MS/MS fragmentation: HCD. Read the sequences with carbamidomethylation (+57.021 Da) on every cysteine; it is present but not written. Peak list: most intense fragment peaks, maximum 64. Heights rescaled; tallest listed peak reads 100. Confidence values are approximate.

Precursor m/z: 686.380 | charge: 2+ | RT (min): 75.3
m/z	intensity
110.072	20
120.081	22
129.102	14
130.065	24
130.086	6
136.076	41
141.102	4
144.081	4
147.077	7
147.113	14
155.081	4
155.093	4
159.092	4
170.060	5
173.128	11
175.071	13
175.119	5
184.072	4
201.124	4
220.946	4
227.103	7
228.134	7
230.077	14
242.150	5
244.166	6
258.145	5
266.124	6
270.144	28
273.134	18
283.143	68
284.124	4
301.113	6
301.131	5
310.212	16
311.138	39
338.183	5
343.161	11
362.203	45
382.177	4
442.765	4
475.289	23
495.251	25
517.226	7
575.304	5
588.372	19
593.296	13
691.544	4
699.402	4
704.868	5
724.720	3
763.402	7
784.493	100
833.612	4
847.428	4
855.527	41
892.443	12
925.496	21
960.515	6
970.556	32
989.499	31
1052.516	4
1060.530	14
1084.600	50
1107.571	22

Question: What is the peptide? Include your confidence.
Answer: SSINDAPVLISQK (prob. 0.99)

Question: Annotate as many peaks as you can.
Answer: 129.10 y1-H2O | 130.09 y1-NH3 | 147.08 a2 | 147.11 y1 | 173.13 internal-SI-CO | 175.07 b2 | 201.12 internal-SI | 228.13 internal-IN | 230.08 internal-ND | 258.15 y2-NH3 | 270.14 b3-H2O | 284.12 internal-DAP | 301.11 internal-NDA | 310.21 internal-PVL | 343.16 internal-IND | 362.20 y3 | 475.29 y4 | 517.23 b5 | 588.37 y5 | 784.49 y7 | 855.53 y8 | 970.56 y9 | 1084.60 y10
Probable co-eluting peptide: YFAPEGLTTM(+15.99)PK (2+, m/z 685.84): 244.17 y2 | 311.14 b2 | 382.18 b3 | 593.30 y5 | 763.40 y7 | 892.44 y8 | 989.50 y9 | 1060.53 y10